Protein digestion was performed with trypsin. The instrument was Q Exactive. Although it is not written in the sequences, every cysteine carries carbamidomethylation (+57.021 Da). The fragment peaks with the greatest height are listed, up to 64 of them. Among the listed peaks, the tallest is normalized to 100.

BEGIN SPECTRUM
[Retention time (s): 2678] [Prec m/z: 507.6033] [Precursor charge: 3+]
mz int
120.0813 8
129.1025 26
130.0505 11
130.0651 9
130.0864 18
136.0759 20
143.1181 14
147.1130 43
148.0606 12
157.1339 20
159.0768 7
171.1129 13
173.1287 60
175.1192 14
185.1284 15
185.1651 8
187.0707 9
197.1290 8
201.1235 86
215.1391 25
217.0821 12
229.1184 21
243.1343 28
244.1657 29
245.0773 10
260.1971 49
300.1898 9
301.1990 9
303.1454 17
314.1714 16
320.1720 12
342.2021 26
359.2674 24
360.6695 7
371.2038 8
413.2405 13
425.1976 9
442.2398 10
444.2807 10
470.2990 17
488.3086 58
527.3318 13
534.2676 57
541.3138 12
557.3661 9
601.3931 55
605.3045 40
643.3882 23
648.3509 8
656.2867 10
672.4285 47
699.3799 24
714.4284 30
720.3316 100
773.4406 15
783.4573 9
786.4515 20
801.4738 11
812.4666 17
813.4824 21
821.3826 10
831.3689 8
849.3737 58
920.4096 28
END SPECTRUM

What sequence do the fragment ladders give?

The 3+ precursor at m/z 507.6033 corresponds to a neutral mass of 1519.788 Da.

y ladder as read from the C-terminus, with water plus a proton (19.018) as the base:
y1 147.1130: +128.0952 = K
y2 260.1971: +113.0841 = L/I
y3 359.2674: +99.0703 = V
y4 488.3086: +129.0412 = E
y5 601.3931: +113.0845 = L/I
y6 672.4285: +71.0354 = A
y7 801.4738: +129.0453 = E
Going from the last y ion to the whole peptide (MH+): 719.32 = an unread stretch

The b ladder begins at 1.007 (a proton) and is read from the N-terminus:
b2 320.1720: +319.1647 = perhaps R + Y (order unknown)
b4 534.2676: +214.0956 = perhaps D + V (order unknown)
b5 605.3045: +71.0369 = A
b6 720.3316: +115.0271 = D
b7 849.3737: +129.0421 = E
b8 920.4096: +71.0359 = A

What the steps support is [319.1647 Da][214.0956 Da]ADEALEVLK; they leave the rest open. L stands for leucine or isoleucine, which have the same mass.

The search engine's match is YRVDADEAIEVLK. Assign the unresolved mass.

The gap of 319.1647 is YR, calculated 319.164.
The gap of 214.0956 is VD, calculated 214.095.
Whole peptide: calculated 1519.788 Da, measured 1519.788.

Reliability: 0.99
Marked peaks: 147.11 = y1 +K, 260.20 = y2 +L, 359.27 = y3 +V, 488.31 = y4 +E, 601.39 = y5 +I, 301.20 = y5 2+, 672.43 = y6 +A, 801.47 = y7 +E, 320.17 = b2 +YR, 534.27 = b4 +VD, 605.30 = b5 +A, 720.33 = b6 +D, 360.67 = b6 2+, 849.37 = b7 +E, 920.41 = b8 +A, 129.10 = y1-H2O, 130.09 = y1-NH3, 470.30 = y4-H2O, 783.46 = y7-H2O, 303.15 = b2-NH3, 831.37 = b7-H2O, 821.38 = a7, 157.13 = AI-CO internal, 159.08 = DA-CO internal, 185.13 = AI internal, 187.07 = DA internal, 201.12 = EV-CO internal, 215.14 = IE-CO internal, 217.08 = DE-CO internal, 229.12 = EV internal, 243.13 = IE internal, 245.08 = DE internal, 314.17 = EAI internal, 342.20 = IEV internal, 371.20 = RVD internal, 413.24 = AIEV internal, 442.24 = RVDA internal, 136.08 = Imm-Y